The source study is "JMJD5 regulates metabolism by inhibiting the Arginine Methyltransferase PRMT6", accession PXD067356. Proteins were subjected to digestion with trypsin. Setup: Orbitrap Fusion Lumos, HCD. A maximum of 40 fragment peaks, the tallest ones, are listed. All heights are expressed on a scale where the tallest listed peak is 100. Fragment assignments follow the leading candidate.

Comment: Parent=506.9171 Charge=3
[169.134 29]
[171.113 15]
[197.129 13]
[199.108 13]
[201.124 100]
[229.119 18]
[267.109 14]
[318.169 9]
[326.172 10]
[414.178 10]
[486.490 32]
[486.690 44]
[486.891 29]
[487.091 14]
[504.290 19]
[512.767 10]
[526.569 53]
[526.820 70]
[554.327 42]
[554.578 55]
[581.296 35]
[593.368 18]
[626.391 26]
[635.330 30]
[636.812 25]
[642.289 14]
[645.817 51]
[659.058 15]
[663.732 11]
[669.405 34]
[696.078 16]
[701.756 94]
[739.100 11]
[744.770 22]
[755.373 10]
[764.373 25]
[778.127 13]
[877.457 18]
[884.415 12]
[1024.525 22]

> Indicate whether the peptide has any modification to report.
None to report.

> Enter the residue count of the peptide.
It contains 12 residues.

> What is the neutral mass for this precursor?
1517.729 Da, found by subtracting 1.00728 from the m/z and multiplying the difference by 3.

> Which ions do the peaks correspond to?
| m/z | ion |
|---|---|
| 201.124 | a2 |
| 645.817 | y10^2 |
| 581.296 | y9^2 |
| 635.330 | y5 |
| 764.373 | y6 |
| 636.812 | y10-H2O^2 |
| 1024.525 | y8 |
| 504.290 | y4 |
| 229.119 | b2 |
| 877.457 | y7 |
| 642.289 | b5 |
| 884.415 | b7 |
| 512.767 | y8^2 |
| 755.373 | b6 |
| 414.178 | internal EHF |
| 318.169 | y5^2 |

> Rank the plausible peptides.
1. DIEHFLEMSRNK 0.99

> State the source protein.
Striatin-interacting protein 2 (STRIP2, Q9ULQ0, Homo sapiens), residues 428 to 439; the same sequence is also encoded elsewhere (other genes: 1).